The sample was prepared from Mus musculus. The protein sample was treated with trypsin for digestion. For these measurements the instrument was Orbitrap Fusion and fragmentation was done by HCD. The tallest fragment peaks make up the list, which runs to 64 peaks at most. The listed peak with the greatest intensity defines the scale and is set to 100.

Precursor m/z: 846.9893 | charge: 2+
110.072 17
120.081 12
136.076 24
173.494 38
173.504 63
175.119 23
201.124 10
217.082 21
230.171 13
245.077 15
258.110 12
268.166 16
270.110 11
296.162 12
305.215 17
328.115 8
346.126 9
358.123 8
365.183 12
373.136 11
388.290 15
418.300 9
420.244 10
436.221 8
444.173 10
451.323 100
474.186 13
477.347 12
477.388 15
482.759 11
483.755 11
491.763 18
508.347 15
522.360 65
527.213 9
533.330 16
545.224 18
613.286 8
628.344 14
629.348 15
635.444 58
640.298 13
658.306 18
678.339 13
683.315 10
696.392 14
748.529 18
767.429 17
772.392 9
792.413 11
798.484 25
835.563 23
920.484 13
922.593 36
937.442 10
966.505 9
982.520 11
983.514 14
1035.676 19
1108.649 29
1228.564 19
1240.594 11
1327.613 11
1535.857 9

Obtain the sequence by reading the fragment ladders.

Precursor m/z = 846.9893, charge = 2+, neutral mass = 1691.964 Da.

y series | from C-terminus | start H2O + H+ (19.018):
y1 451.323: +432.305 = K(+304.21)
y2 522.360: +71.037 = A
y3 635.444: +113.084 = L/I
y4 748.529: +113.085 = L/I
y5 835.563: +87.034 = S
y6 922.593: +87.030 = S
y7 1035.676: +113.083 = L/I
Gap between the last y ion and the whole peptide (MH+): 657.30 = a stretch of undetermined residues

b-ion series, N-terminus onward, starting at 1.007 (a proton):
b2 217.082: +216.075 = a gap that fits D + T, or E + S (order open)
b3 346.126: +129.044 = E
b4 474.186: +128.060 = Q
b5 545.224: +71.038 = A
b6 658.306: +113.082 = L/I

Partial sequence: [216.075 Da]EQALLSSLLAK[+304.2071]. I and L are not distinguished.

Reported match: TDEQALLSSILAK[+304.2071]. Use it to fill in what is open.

- TD: calculated 216.075, observed 216.075
Its calculated mass is 1691.963 Da, and the precursor gives 1691.964.

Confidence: 0.99
Identified fragments:
- y1, 451.32
- y2, 522.36
- y3, 635.44
- y4, 748.53
- y5, 835.56
- y6, 922.59
- y7, 1035.68
- b2, 217.08
- b3, 346.13
- b4, 474.19
- b5, 545.22
- b6, 658.31
- b3-H2O, 328.12
- b5-H2O, 527.21
- b6-H2O, 640.30
- internal DEQ, 373.14
- internal DEQA, 444.17
- intact tag, 305.22